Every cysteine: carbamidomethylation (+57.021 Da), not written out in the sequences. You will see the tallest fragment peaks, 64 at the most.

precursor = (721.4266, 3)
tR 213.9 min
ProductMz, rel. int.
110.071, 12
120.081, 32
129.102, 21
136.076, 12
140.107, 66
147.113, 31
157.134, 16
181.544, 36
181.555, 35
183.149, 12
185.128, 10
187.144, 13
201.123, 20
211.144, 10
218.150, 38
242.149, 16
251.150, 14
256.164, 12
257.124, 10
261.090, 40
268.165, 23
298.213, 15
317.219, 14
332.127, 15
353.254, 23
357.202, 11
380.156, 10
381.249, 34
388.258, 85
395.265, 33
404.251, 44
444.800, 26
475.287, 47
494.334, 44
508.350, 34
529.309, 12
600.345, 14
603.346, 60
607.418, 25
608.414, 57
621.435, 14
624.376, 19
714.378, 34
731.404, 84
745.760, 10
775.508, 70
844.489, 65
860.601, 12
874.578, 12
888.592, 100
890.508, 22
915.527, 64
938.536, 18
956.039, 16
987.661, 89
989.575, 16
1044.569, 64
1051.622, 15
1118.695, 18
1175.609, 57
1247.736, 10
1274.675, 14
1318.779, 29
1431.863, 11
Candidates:
1. LPGIPIK[+56.0262]IVMEAIQQASVAK (0.85)
Calculated monoisotopic mass: 2161.2544 Da | Precursor mass error: +1.6 ppm | Bond coverage: 16 of 19 | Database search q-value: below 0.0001 | Protein match: Polyribonucleotide nucleotidyltransferase 1, mitochondrial (PNPT1, Q8TCS8) | Stretches of unproven order: L1-P2, P5-K7
Marked peaks: 147.11 [y1 +K] | 218.15 [y2 +A] | 317.22 [y3 +V] | 404.25 [y4 +S] | 475.29 [y5 +A] | 603.35 [y6 +Q] | 731.40 [y7 +Q] | 844.49 [y8 +I] | 915.53 [y9 +A] | 1044.57 [y10 +E] | 1175.61 [y11 +M] | 1274.68 [y12 +V] | 211.14 [b2 +LP] | 268.17 [b3 +G] | 381.25 [b4 +I] | 775.51 [b7 +PIK[+56.0262]] | 388.26 [b7^2] | 888.59 [b8 +I] | 444.80 [b8^2] | 987.66 [b9 +V] | 494.33 [b9^2] | 1118.70 [b10 +M] | 1247.74 [b11 +E] | 624.38 [b11^2] | 1318.78 [b12 +A] | 1431.86 [b13 +I] | 129.10 [y1-H2O] | 201.12 [y2-NH3] | 714.38 [y7-NH3] | 357.20 [y7-H2O^2] | 183.15 [a2] | 353.25 [a4] | 860.60 [a8] | 157.13 [internal-AI-CO] | 185.13 [internal-AI] | 242.15 [internal-IQ] | 257.12 [internal-QQ] | 261.09 [internal-ME] | 298.21 [internal-IK[+56.0262]] | 332.13 [internal-MEA] | 395.27 [internal-PIK[+56.0262]] | 508.35 [internal-IPIK[+56.0262]] | 607.42 [internal-PIK[+56.0262]IV]

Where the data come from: The study covers Escherichia coli and Homo sapiens. Conditions of this sample: strain: A549; material: cells; treatment: 4% formaldehyde fixation; dose: 1 mM labeling reagent; time: 30 min labeling; medium: Ham's F-12K with 10% FBS. Peptides were produced with trypsin as the protease. Acquired on Orbitrap Eclipse with HCD.